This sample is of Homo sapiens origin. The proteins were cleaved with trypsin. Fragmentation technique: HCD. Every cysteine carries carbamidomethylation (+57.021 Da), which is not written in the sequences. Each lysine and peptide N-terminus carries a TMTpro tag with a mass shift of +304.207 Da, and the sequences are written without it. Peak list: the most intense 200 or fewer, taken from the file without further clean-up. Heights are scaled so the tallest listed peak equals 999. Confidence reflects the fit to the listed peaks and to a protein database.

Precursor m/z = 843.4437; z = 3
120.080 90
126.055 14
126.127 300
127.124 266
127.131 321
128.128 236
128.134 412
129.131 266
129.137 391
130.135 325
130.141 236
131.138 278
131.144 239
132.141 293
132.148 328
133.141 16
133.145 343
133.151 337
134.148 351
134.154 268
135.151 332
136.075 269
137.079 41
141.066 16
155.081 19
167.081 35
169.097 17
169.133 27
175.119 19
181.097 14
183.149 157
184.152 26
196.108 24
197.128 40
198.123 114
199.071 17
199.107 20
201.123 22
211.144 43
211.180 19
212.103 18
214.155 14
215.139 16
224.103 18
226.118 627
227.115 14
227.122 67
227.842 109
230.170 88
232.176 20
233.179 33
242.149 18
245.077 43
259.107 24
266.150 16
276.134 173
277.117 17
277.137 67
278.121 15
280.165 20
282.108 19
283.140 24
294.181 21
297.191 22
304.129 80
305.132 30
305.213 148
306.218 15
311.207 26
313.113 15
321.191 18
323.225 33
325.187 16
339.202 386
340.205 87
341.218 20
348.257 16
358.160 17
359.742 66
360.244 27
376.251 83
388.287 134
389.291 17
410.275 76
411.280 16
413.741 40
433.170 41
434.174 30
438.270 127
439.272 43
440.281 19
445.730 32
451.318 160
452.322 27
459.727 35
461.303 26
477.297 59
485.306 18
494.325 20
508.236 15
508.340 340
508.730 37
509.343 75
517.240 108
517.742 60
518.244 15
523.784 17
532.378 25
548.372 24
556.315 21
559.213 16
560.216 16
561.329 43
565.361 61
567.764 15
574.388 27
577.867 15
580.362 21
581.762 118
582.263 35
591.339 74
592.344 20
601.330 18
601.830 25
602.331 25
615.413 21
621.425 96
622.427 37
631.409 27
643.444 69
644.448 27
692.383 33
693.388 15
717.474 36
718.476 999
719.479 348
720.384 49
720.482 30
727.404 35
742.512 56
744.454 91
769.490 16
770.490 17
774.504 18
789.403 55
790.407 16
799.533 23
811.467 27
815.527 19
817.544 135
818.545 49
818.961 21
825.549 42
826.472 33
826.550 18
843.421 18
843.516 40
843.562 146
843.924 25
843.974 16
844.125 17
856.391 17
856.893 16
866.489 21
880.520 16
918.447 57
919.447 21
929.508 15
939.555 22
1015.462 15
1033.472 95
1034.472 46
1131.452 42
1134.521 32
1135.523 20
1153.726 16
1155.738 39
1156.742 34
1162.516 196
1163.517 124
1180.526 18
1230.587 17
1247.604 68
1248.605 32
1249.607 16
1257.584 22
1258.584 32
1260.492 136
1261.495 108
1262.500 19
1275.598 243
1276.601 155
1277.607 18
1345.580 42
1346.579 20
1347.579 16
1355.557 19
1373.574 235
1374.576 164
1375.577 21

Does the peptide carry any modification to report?
Yes - phosphorylation on S5.

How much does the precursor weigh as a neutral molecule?
2527.309 Da, from (m/z − 1.00728) × 3.

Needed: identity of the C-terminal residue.
That is lysine (K).

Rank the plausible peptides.
ATNES(+79.97)EDEIPQLVPIGK
Confidence: 0.99

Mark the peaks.
y(4)+ 718.476 | int(PQ) 226.118 | reporter ion 128.134 | reporter ion 129.137 | int(IPQ) 339.202 | reporter ion 134.148 | y(4)+ 13C 719.479 | reporter ion 133.145 | y(2)+ 508.340 | reporter ion 133.151 | reporter ion 135.151 | reporter ion 132.148 | reporter ion 130.135 | reporter ion 127.131 | reporter ion 126.127 | reporter ion 132.141 | reporter ion 131.138 | reporter ion 134.154 | reporter ion 129.131 | reporter ion 127.124 | b(9)-H3PO4+ 1275.598 | reporter ion 131.144 | reporter ion 130.141 | reporter ion 128.128 | b(9)+ 1373.574 | b(8)-H3PO4+ 1162.516 | b(9)+ 13C 1374.576 | y(1)+ 451.318 | int(IP-CO) 183.149 | b(9)-H3PO4+ 13C 1276.601 | cleaved tag 305.213 | b(8)+ 1260.492 | y(5)+ 817.544 | int(PQLV) 438.270 | b(8)-H3PO4+ 13C 1163.517 | int(PQ-CO) 198.123 | b(8)+ 13C 1261.495 | y(3)+ 621.425 | b(7)-H3PO4+ 1033.472 | int(IPQ) 13C 340.205 | b(1)+ 376.251 | y(2)+ 13C 509.343 | b(3)+ 591.339 | int(PQ) 13C 227.122 | y(4)++ 359.742 | b(2)+ 477.297 | b(6)-H3PO4+ 918.447 | b(5)-H3PO4+ 789.403 | b(4)+ 720.384 | y(5)+ 13C 818.545 | b(7)-H3PO4+ 13C 1034.472 | int(IP) 211.144 | int(ED) 245.077 | int(PQLV) 13C 439.272 | a(9)+ 1345.580 | b(7)+ 1131.452 | int(VP) 197.128 | y(8)+ 1155.738 | y(3)+ 13C 622.427 | y(8)+ 13C 1156.742 | a(4)+ 692.383 | y(4)+ 13C2 720.482 | y(1)+ 13C 452.322 | int(VP-CO) 169.133 | y(4)++ 13C 360.244 | int(IP-CO) 13C 184.152 | b(6)-H3PO4+ 13C 919.447 | b(9)+ 13C2 1375.577 | a(9)+ 13C 1346.579 | b(3)+ 13C 592.344 | int(QLV) 341.218 | b(9)-H2O+ 1355.557 | b(8)+ 13C2 1262.500 | int(QL) 242.149 | b(9)-H3PO4+ 13C2 1277.607 | int(DEI) 358.160 | reporter ion 133.141 | a(9)+ 13C2 1347.579 | b(5)-H3PO4+ 13C 790.407 | a(1)+ 348.257 | cleaved tag 13C 306.218 | a(4)+ 13C 693.388 | int(QL-CO) 214.155

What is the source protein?
Ribosomal L1 domain-containing protein 1 (RSL1D1, O76021), residues 357 to 373.

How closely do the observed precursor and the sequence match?
Theory gives m/z 843.4429; the error is then +1.0 ppm.

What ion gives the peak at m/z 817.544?
The peak at m/z 817.544 is assigned to y(5)+, which represents the last 5 residues (VPIGK), charge 1+.